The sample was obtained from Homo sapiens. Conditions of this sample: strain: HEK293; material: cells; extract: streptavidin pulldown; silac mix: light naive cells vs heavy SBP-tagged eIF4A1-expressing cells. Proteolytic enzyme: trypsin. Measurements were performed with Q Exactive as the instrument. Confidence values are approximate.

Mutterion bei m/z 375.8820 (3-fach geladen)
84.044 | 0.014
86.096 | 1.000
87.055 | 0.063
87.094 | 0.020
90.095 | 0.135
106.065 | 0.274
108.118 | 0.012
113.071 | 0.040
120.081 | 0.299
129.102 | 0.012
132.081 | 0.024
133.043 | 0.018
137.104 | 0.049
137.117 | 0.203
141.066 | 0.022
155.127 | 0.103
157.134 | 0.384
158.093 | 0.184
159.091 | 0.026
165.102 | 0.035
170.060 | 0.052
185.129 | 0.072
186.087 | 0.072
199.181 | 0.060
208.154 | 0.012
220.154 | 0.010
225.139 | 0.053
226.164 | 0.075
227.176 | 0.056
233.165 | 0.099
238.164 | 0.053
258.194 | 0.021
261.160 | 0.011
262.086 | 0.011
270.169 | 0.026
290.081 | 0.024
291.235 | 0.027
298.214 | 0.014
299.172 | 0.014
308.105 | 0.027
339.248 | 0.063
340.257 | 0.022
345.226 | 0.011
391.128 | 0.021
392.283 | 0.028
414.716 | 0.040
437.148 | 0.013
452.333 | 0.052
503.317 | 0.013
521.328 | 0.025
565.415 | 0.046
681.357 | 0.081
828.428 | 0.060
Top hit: AIIFC[+57.0215]ETK[+8.0142]K[+8.0142] (confidence 95%)
Modifications: carbamidomethylation on C5, a heavy SILAC label on K8 and a heavy SILAC label on K9; Molecular formula: C38[13C]12H84N8[15N]4O14S; Calculated monoisotopic mass: 1124.6235 Da; Mass error: +0.6 ppm; Backbone bonds with an ion: 7 of 8; Species: Homo sapiens; Stretches of unproven order: A1-I2
Annotation:
84.044 | 0.014 = immonium E-H2O
86.096 | 1.000 = immonium L/I
87.055 | 0.063 = unknown
87.094 | 0.020 = unknown
90.095 | 0.135 = unknown
106.065 | 0.274 = unknown
108.118 | 0.012 = unknown
113.071 | 0.040 = unknown
120.081 | 0.299 = immonium F
129.102 | 0.012 = unknown
132.081 | 0.024 = unknown
133.043 | 0.018 = immonium C(cam)
137.104 | 0.049 = unknown
137.117 | 0.203 = y1-H2O
141.066 | 0.022 = unknown
155.127 | 0.103 = y1
157.134 | 0.384 = a2
158.093 | 0.184 = unknown
159.091 | 0.026 = unknown
165.102 | 0.035 = unknown
170.060 | 0.052 = unknown
185.129 | 0.072 = b2
186.087 | 0.072 = unknown
199.181 | 0.060 = internal II-CO
208.154 | 0.012 = unknown
220.154 | 0.010 = internal TK[+8.0142]-H2O
225.139 | 0.053 = unknown
226.164 | 0.075 = unknown
227.176 | 0.056 = internal II
233.165 | 0.099 = internal IF-CO
238.164 | 0.053 = internal TK[+8.0142]
258.194 | 0.021 = unknown
261.160 | 0.011 = internal IF
262.086 | 0.011 = internal C[+57.0215]E-CO
270.169 | 0.026 = unknown
290.081 | 0.024 = internal C[+57.0215]E
291.235 | 0.027 = y2
298.214 | 0.014 = b3
299.172 | 0.014 = unknown
308.105 | 0.027 = internal FC[+57.0215]
339.248 | 0.063 = unknown
340.257 | 0.022 = unknown
345.226 | 0.011 = unknown
391.128 | 0.021 = internal C[+57.0215]ET
392.283 | 0.028 = y3
414.716 | 0.040 = y6(2+)
437.148 | 0.013 = internal FC[+57.0215]E
452.333 | 0.052 = unknown
503.317 | 0.013 = y4-H2O
521.328 | 0.025 = y4
565.415 | 0.046 = unknown
681.357 | 0.081 = y5
828.428 | 0.060 = y6